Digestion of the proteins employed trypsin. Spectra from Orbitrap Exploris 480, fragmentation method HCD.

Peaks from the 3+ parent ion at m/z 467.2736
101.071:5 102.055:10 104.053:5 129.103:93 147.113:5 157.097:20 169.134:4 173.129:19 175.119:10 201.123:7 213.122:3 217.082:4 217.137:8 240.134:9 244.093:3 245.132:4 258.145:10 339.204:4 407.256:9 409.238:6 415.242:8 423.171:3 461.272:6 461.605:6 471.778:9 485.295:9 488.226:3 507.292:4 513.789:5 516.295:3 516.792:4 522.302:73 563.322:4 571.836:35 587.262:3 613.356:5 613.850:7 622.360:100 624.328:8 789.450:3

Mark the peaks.
175.12 -> y1, 485.30 -> y4, 407.26 -> y7(2+), 471.78 -> y8(2+), 522.30 -> y9(2+), 571.84 -> y10(2+), 622.36 -> y11(2+), 415.24 -> y11(3+), 157.10 -> b2, 258.15 -> b3, 513.79 -> y9-NH3(2+), 563.32 -> y10-NH3(2+), 613.85 -> y11-NH3(2+), 240.13 -> b3-H2O, 339.20 -> b4-H2O, 129.10 -> a2, 461.27 -> p-H2O(3+), 173.13 -> VT-CO internal, 201.12 -> VT internal, 102.06 -> immonium E, 461.61 -> p-H2O(3+) isotope

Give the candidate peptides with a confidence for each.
{"GVTVTETKVPGRR": "99%"}